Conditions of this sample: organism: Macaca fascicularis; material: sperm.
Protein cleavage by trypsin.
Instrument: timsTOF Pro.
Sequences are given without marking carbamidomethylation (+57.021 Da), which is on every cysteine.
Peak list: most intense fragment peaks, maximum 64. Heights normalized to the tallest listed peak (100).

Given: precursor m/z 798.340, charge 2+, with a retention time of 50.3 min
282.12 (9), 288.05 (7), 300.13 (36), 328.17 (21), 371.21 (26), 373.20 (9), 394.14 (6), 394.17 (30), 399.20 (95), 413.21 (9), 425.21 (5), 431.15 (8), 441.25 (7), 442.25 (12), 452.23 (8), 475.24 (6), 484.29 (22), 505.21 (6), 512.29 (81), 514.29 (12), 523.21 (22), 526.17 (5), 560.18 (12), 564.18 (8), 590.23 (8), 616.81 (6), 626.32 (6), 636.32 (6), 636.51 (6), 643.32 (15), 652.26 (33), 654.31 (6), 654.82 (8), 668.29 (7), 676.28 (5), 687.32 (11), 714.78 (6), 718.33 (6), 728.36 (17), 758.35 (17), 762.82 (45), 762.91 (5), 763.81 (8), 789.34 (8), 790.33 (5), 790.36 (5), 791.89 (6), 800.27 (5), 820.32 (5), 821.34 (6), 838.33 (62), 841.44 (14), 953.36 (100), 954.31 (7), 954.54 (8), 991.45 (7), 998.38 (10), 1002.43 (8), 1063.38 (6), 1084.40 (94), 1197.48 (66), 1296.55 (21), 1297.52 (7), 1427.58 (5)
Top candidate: APMVIMDWEECSK, probability 0.99
Formula: C68H106N16O22S3 | Monoisotopic mass: 1594.6830 Da | Bonds covered: 10 of 12 | Measured neutral mass: 1594.665 Da | Residues the ladder does not order: C11-K13
Peaks accounted for: 282.12 -> b3-H2O+, 300.13 -> b3+, 328.17 -> internal PMV, 371.21 -> a4+, 394.17 -> y3+, 399.20 -> b4+, 431.15 -> internal DWE, 441.25 -> internal PMVI, 484.29 -> a5+, 512.29 -> b5+, 523.21 -> y4+, 590.23 -> y9-H2O++, 643.32 -> b6+, 652.26 -> y5+, 758.35 -> b7+, 762.82 -> y12++, 789.34 -> parent-H2O++, 820.32 -> y6-H2O+, 838.33 -> y6+, 953.36 -> y7+, 1084.40 -> y8+, 1197.48 -> y9+, 1296.55 -> y10+, 1427.58 -> y11+